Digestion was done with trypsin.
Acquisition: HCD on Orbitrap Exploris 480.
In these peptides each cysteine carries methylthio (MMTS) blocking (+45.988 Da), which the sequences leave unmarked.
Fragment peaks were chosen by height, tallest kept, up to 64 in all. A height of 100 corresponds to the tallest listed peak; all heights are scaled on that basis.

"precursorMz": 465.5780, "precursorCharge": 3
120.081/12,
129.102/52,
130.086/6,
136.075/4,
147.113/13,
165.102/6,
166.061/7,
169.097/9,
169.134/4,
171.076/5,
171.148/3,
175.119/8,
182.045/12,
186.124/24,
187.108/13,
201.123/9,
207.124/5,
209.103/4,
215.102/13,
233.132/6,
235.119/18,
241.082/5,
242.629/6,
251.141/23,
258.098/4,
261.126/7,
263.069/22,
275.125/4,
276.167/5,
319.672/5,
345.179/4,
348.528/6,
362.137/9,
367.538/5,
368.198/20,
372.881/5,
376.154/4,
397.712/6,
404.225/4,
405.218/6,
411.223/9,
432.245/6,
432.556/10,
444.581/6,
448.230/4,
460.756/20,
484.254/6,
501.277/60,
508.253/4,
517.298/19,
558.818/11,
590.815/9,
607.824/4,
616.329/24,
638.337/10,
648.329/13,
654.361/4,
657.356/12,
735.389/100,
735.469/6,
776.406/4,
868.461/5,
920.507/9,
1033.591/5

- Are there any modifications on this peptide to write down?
  Yes, report oxidation on M3.

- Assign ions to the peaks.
  175.12 (y1), 276.17 (y2), 404.23 (y3), 501.28 (y4), 251.14 (y4++), 638.34 (y5), 319.67 (y5++), 735.39 (y6), 368.20 (y6++), 432.25 (y7++), 920.51 (y8), 460.76 (y8++), 1033.59 (y9), 517.30 (y9++), 590.82 (y10++), 648.33 (y11++), 432.56 (y11+++), 215.10 (b2), 362.14 (b3), 484.25 (y4-NH3), 242.63 (y4-NH3++), 558.82 (y10-CH4SO++), 616.33 (y11-CH4SO++), 411.22 (b4-CH4SO), 187.11 (a2), 186.12 (internal-GK), 207.12 (internal-PH-CO), 233.13 (internal-M(ox)L-CO), 235.12 (internal-PH), 261.13 (internal-M(ox)L), 263.07 (internal-DM(ox)), 376.15 (internal-DM(ox)L)

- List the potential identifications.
  VDM(ox)LGKPHPQTR (confidence 99%)